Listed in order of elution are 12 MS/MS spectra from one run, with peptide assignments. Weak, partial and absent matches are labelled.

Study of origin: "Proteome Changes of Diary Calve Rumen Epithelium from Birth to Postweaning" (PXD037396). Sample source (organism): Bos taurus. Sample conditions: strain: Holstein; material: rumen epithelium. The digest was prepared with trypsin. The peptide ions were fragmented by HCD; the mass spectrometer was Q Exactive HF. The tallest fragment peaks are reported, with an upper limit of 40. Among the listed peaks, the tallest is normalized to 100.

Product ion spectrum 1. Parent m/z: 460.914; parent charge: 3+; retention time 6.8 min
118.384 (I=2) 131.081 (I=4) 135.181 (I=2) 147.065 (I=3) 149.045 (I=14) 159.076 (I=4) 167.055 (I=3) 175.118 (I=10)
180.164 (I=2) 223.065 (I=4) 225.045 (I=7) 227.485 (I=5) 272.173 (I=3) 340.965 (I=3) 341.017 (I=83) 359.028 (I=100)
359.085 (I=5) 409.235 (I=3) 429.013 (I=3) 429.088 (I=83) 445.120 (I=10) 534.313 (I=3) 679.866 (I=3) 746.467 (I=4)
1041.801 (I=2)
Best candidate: none found

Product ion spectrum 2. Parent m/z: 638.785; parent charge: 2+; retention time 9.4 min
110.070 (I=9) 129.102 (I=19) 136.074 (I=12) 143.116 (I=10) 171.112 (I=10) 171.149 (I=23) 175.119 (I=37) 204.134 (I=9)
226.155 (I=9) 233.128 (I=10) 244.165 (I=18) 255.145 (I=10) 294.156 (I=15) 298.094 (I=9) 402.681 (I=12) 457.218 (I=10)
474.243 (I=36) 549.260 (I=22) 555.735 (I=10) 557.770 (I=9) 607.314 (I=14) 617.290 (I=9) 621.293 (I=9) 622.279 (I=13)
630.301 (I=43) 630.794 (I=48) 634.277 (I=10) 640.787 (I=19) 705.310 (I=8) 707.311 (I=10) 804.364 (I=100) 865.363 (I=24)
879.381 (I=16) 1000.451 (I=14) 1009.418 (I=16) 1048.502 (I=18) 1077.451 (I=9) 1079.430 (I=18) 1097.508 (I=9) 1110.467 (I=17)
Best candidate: VVEDEAAGSEDR
Confidence in the match: 0.60
Identified fragments:
110.070 (I=9)(unassigned) 129.102 (I=19)(unassigned) 136.074 (I=12)(unassigned) 143.116 (I=10)(unassigned) 171.112 (I=10)(unassigned) 171.149 (I=23)(a2) 175.119 (I=37)(y1) 204.134 (I=9)(unassigned)
226.155 (I=9)(unassigned) 233.128 (I=10)(unassigned) 244.165 (I=18)(unassigned) 255.145 (I=10)(unassigned) 294.156 (I=15)(unassigned) 298.094 (I=9)(unassigned) 402.681 (I=12)(unassigned) 457.218 (I=10)(unassigned)
474.243 (I=36)(unassigned) 549.260 (I=22)(unassigned) 555.735 (I=10)(unassigned) 557.770 (I=9)(unassigned) 607.314 (I=14)(unassigned) 617.290 (I=9)(unassigned) 621.293 (I=9)(unassigned) 622.279 (I=13)(unassigned)
630.301 (I=43)(unassigned) 630.794 (I=48)(unassigned) 634.277 (I=10)(y6) 640.787 (I=19)(unassigned) 705.310 (I=8)(y7) 707.311 (I=10)(unassigned) 804.364 (I=100)(unassigned) 865.363 (I=24)(unassigned)
879.381 (I=16)(unassigned) 1000.451 (I=14)(unassigned) 1009.418 (I=16)(unassigned) 1048.502 (I=18)(unassigned) 1077.451 (I=9)(unassigned) 1079.430 (I=18)(unassigned) 1097.508 (I=9)(unassigned) 1110.467 (I=17)(unassigned)

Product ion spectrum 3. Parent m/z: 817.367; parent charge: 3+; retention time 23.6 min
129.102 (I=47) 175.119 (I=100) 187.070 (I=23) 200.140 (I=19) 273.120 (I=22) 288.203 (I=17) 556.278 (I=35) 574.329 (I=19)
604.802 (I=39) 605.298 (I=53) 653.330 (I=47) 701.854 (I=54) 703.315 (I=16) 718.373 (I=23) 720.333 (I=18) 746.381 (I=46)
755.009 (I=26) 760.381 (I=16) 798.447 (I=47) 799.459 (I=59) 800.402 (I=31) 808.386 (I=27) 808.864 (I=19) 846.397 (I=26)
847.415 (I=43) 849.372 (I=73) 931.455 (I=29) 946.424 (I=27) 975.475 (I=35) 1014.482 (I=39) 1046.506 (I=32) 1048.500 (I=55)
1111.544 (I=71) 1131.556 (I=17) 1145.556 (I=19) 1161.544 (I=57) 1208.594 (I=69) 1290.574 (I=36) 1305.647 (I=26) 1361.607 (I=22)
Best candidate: no peptide assigned

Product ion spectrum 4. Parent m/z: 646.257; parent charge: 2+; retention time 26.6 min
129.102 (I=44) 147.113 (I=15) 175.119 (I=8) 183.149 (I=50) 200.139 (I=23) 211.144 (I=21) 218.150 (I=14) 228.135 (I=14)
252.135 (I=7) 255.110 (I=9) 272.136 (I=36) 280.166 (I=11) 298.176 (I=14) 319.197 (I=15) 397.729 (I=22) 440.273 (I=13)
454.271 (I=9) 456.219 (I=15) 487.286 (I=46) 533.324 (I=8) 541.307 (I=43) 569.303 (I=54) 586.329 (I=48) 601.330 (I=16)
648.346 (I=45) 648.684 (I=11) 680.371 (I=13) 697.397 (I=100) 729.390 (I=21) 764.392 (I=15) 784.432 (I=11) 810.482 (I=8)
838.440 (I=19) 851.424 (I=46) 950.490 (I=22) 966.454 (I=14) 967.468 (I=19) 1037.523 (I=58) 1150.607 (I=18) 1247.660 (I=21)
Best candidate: not identified

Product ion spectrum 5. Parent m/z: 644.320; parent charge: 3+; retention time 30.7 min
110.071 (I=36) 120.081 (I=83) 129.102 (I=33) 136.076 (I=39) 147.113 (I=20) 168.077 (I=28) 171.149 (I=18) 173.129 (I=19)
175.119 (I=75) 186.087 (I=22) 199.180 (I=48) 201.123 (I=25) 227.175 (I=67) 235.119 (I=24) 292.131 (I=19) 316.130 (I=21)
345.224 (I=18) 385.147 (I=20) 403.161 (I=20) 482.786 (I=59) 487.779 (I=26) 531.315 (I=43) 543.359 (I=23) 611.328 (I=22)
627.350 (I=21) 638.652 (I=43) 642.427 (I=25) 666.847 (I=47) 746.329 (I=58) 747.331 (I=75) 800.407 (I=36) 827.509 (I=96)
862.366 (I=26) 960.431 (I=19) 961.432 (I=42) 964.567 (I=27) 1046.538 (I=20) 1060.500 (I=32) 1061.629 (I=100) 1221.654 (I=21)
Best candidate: unidentified

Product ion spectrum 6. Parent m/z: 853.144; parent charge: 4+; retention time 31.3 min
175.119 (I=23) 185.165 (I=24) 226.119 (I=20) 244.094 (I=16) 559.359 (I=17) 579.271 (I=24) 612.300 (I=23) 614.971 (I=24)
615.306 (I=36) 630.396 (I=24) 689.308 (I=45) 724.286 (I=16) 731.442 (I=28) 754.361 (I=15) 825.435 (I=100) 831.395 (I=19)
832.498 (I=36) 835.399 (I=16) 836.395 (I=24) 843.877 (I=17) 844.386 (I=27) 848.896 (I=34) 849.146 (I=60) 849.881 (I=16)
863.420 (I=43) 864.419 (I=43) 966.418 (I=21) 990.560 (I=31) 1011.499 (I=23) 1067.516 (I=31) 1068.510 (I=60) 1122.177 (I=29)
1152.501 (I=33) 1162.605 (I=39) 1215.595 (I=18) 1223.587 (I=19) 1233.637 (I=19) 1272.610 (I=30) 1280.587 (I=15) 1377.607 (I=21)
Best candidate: unassigned

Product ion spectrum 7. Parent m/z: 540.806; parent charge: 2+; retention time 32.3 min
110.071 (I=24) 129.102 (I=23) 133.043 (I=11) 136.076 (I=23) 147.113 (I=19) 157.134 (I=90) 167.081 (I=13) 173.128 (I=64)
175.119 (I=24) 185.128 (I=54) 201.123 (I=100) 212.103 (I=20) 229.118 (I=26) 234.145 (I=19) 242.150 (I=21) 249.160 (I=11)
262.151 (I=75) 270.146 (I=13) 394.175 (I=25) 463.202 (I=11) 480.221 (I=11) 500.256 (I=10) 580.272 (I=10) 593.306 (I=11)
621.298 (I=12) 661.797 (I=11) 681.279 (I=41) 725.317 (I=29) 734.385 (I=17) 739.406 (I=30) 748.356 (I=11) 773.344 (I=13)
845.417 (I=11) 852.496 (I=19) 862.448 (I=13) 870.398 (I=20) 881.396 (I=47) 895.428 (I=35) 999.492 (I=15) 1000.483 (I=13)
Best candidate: LDIVHENLK
Confidence in the match: 0.40
Identified fragments:
110.071 (I=24)(imm(H)) 129.102 (I=23)(y1-H2O) 133.043 (I=11)(unassigned) 136.076 (I=23)(unassigned) 147.113 (I=19)(y1) 157.134 (I=90)(unassigned) 167.081 (I=13)(unassigned) 173.128 (I=64)(unassigned)
175.119 (I=24)(unassigned) 185.128 (I=54)(unassigned) 201.123 (I=100)(a2) 212.103 (I=20)(unassigned) 229.118 (I=26)(b2) 234.145 (I=19)(unassigned) 242.150 (I=21)(unassigned) 249.160 (I=11)(unassigned)
262.151 (I=75)(unassigned) 270.146 (I=13)(unassigned) 394.175 (I=25)(unassigned) 463.202 (I=11)(unassigned) 480.221 (I=11)(int VHEN) 500.256 (I=10)(unassigned) 580.272 (I=10)(unassigned) 593.306 (I=11)(unassigned)
621.298 (I=12)(unassigned) 661.797 (I=11)(unassigned) 681.279 (I=41)(unassigned) 725.317 (I=29)(unassigned) 734.385 (I=17)(unassigned) 739.406 (I=30)(y6) 748.356 (I=11)(unassigned) 773.344 (I=13)(unassigned)
845.417 (I=11)(unassigned) 852.496 (I=19)(y7) 862.448 (I=13)(unassigned) 870.398 (I=20)(unassigned) 881.396 (I=47)(unassigned) 895.428 (I=35)(unassigned) 999.492 (I=15)(unassigned) 1000.483 (I=13)(unassigned)

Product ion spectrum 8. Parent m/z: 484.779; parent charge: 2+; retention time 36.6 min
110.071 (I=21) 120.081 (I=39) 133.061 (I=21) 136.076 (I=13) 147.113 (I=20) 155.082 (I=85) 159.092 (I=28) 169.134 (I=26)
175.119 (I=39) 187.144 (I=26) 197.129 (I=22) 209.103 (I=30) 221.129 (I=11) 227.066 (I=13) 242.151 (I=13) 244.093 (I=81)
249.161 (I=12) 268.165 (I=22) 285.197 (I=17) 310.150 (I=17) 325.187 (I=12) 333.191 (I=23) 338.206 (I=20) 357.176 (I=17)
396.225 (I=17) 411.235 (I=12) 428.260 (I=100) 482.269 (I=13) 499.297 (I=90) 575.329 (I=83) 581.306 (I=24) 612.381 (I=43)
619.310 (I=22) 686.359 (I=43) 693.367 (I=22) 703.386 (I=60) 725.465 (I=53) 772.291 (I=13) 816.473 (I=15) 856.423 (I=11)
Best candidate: DQLLPNLR
Confidence in the match: 0.80
Identified fragments:
110.071 (I=21)(unassigned) 120.081 (I=39)(unassigned) 133.061 (I=21)(unassigned) 136.076 (I=13)(unassigned) 147.113 (I=20)(unassigned) 155.082 (I=85)(unassigned) 159.092 (I=28)(unassigned) 169.134 (I=26)(unassigned)
175.119 (I=39)(y1) 187.144 (I=26)(unassigned) 197.129 (I=22)(unassigned) 209.103 (I=30)(unassigned) 221.129 (I=11)(unassigned) 227.066 (I=13)(b2-NH3) 242.151 (I=13)(unassigned) 244.093 (I=81)(b2)
249.161 (I=12)(unassigned) 268.165 (I=22)(unassigned) 285.197 (I=17)(unassigned) 310.150 (I=17)(unassigned) 325.187 (I=12)(int LPN) 333.191 (I=23)(unassigned) 338.206 (I=20)(unassigned) 357.176 (I=17)(b3)
396.225 (I=17)(unassigned) 411.235 (I=12)(unassigned) 428.260 (I=100)(unassigned) 482.269 (I=13)(y4-NH3) 499.297 (I=90)(y4) 575.329 (I=83)(unassigned) 581.306 (I=24)(unassigned) 612.381 (I=43)(y5)
619.310 (I=22)(unassigned) 686.359 (I=43)(unassigned) 693.367 (I=22)(unassigned) 703.386 (I=60)(unassigned) 725.465 (I=53)(y6) 772.291 (I=13)(unassigned) 816.473 (I=15)(unassigned) 856.423 (I=11)(unassigned)

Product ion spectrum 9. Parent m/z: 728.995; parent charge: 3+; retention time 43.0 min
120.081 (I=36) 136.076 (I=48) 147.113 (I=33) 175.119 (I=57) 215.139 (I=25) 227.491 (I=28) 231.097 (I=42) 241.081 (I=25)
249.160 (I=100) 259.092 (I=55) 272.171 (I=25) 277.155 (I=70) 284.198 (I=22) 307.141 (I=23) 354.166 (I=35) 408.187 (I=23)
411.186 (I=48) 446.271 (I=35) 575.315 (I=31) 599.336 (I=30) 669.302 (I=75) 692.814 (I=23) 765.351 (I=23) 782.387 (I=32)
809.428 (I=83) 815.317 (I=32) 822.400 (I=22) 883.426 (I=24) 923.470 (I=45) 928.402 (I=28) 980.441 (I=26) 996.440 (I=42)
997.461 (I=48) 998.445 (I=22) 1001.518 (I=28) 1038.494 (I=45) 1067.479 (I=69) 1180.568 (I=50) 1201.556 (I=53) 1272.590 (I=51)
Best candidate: no reliable match
Some peaks fit a peptide that may have been co-isolated: EELGLIEQAYDNPHEALSR, charge 3, m/z 728.69; its peaks: 175.12 -> y1; 259.09 -> b2; 446.27 -> y4; 575.32 -> y5; 809.43 -> y7; 923.47 -> y8; 1038.49 -> y9; 1201.56 -> y10; 1272.59 -> y11

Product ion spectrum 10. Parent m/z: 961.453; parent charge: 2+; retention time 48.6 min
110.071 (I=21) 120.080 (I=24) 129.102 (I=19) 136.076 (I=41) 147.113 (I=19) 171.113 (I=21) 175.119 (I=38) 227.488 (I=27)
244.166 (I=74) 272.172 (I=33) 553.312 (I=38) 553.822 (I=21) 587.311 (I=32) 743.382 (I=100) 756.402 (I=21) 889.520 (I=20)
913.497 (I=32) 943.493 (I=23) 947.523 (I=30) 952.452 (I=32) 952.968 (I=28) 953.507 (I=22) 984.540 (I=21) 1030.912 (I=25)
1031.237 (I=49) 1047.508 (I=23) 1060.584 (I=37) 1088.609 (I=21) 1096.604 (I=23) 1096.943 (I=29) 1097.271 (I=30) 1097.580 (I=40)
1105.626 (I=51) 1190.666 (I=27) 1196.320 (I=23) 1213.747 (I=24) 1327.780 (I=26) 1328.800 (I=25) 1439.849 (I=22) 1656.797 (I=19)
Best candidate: no peptide assigned

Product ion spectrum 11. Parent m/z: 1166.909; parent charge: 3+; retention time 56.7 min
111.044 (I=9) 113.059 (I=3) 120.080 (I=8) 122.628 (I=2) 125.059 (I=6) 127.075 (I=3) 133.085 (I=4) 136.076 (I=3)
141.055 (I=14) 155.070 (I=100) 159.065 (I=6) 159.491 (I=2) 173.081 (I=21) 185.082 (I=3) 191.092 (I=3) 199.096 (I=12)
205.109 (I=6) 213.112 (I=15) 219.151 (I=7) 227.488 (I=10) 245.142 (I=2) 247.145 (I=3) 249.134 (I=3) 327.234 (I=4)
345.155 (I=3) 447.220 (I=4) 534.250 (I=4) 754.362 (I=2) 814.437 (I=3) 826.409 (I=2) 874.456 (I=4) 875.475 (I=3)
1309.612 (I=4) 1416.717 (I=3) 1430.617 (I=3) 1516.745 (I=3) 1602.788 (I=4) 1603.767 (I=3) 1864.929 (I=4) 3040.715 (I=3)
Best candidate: unknown

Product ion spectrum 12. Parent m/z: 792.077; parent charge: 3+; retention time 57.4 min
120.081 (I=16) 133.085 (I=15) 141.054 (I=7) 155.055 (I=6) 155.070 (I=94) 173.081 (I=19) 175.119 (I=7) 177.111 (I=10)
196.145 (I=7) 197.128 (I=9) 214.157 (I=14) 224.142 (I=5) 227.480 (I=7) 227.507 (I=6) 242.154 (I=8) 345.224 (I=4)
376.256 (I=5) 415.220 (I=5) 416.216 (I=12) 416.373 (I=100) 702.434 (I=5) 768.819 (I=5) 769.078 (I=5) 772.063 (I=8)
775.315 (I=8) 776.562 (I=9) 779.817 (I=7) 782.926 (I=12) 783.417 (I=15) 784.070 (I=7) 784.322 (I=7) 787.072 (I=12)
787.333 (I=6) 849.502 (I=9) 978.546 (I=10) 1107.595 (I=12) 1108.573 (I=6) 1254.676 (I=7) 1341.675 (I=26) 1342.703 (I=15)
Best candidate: none found